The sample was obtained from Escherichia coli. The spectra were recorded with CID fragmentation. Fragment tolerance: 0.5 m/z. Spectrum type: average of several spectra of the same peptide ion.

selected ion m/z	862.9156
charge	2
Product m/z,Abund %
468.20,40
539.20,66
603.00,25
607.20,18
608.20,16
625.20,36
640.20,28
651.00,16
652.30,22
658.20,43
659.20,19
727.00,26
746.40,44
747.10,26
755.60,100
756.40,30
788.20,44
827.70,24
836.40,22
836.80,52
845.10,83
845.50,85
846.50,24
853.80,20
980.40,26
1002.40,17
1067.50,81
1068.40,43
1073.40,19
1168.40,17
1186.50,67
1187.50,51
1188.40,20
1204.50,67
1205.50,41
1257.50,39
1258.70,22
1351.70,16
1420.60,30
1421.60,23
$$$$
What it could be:
1. SQGTFHSEQAIAYGTK [confident, 99%]
Modifications: none
Share of listed intensity explained: 64%
Protein: Succinate--CoA ligase [ADP-forming] subunit alpha (sucD, P0AGE9)
Species: Escherichia coli
Order not fixed by the main ion series: S1-Q2, E8-Q9, G14-K16
What each peak is: 468.20 y4, 539.20 y5 +A, 652.30 y6 +I, 980.40 y9 +EQA, 1067.50 y10 +S, 1204.50 y11 +H, 603.00 y11^2, 1351.70 y12 +F, 727.00 y13^2 +T, 755.60 y14^2 +G, 658.20 b6, 1002.40 b9 +SEQ, 1073.40 b10 +A, 1186.50 b11 +I, 1257.50 b12 +A, 1420.60 b13 +Y, 640.20 b6-H2O, 1168.40 b11-H2O, 853.80 precursor-H2O^2, 659.20 b6 13C, 1068.40 y10 13C, 1187.50 b11 13C, 1205.50 y11 13C, 1258.70 b12 13C, 1421.60 b13 13C